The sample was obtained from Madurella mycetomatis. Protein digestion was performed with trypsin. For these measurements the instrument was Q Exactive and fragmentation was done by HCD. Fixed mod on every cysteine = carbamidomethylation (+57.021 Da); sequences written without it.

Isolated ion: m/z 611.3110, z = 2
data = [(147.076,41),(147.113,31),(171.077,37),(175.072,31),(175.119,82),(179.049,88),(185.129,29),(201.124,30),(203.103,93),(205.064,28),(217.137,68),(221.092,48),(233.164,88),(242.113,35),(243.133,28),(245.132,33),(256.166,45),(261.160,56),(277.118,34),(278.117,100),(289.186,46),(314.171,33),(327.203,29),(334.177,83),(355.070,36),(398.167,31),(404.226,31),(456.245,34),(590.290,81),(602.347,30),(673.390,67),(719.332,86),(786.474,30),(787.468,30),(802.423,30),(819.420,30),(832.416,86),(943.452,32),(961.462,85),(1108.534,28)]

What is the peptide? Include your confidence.
IFEIEGETQR
Posterior probability: 99%

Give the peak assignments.
233.164 -> a2, 719.332 -> y6, 832.416 -> y7, 961.462 -> y8, 175.119 -> y1, 590.290 -> y5, 261.160 -> b2, 943.452 -> y8-H2O, 404.226 -> y3, 1108.534 -> y9

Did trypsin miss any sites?
No site was missed.

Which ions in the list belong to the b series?
b2.

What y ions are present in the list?
y1, y3, y5, y6, y7, y8 and y9.